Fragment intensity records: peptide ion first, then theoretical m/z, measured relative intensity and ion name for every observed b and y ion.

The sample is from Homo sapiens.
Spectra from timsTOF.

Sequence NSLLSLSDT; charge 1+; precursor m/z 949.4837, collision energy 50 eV
315.166	100	b3
428.250	63	b4
522.241	61	y5
635.325	10	y6
830.425	40	b8

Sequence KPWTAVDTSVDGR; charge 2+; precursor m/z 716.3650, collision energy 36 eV
412.234	39	b3
533.268	35	y5
584.319	45	b5
634.315	33	y6
683.388	100	b6
749.342	45	y7
798.414	77	b7
848.411	71	y8
919.448	66	y9
1020.496	63	y10
1200.589	18	b11
1206.575	24	y11

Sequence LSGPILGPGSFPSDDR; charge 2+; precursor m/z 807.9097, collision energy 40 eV
290.146	73	y2
492.205	29	y4
581.366	68	b6
589.258	89	y5
977.432	45	y9
1034.454	100	y10

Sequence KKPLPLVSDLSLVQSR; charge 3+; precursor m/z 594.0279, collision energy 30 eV
388.773	18	b7++
390.210	41	y3
467.334	96	b4
489.278	7	y4
552.306	10	y10++
564.387	36	b5
602.362	37	y5
646.403	46	b12++
677.471	11	b6
689.394	96	y6
695.937	100	b13++
762.443	52	y14++
776.539	49	b7
917.505	62	y8
978.598	68	b9
1004.537	46	y9
1103.605	30	y10

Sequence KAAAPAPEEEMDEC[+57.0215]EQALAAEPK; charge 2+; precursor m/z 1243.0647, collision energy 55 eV
342.214	35	b4
373.208	13	y3
439.266	42	b5
444.245	100	y4
510.303	45	b6
515.282	28	y5
628.366	23	y6
699.404	45	y7
736.399	24	b8
1240.551	10	b12
1245.578	49	y11

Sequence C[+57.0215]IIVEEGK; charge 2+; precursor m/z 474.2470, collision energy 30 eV
274.122	31	b2
333.177	17	y3
387.206	36	b3
462.219	32	y4
561.288	12	y5
615.317	5	b5
674.372	100	y6
787.456	6	y7

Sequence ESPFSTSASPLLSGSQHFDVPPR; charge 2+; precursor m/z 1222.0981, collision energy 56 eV
369.224	23	y3
468.293	63	y4
730.388	50	y6
807.352	100	b8
1104.521	36	b11
1226.591	26	y11

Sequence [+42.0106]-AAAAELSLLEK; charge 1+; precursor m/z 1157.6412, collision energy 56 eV
256.129	76	b3
327.166	43	b4
456.209	57	b5
502.324	36	y4
569.293	93	b6
656.325	75	b7
702.440	100	y6
882.493	24	b9